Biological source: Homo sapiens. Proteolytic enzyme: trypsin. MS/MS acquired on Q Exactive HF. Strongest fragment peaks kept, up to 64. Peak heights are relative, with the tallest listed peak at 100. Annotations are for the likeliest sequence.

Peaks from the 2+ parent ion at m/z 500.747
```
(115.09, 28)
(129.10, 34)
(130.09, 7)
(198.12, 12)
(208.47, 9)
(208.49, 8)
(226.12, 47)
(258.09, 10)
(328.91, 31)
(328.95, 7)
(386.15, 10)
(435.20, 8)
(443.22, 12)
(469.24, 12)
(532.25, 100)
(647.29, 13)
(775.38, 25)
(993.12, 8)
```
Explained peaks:
129.10	y1-H2O
130.09	y1-NH3
198.12	a2
226.12	b2
258.09	internal-PC[+57.0215]
386.15	internal-PC[+57.0215]Q
435.20	y3
443.22	y7-H2O++
469.24	b4
532.25	y4
647.29	y5
775.38	y6
Call: PQKDPC[+57.0215]QK, probability 0.99
Elemental formula: C41H69N13O14S | Calculated mass: 999.4808 Da | Bonds covered: 4 of 7 | Organism: Homo sapiens | Neutral mass: 999.479 Da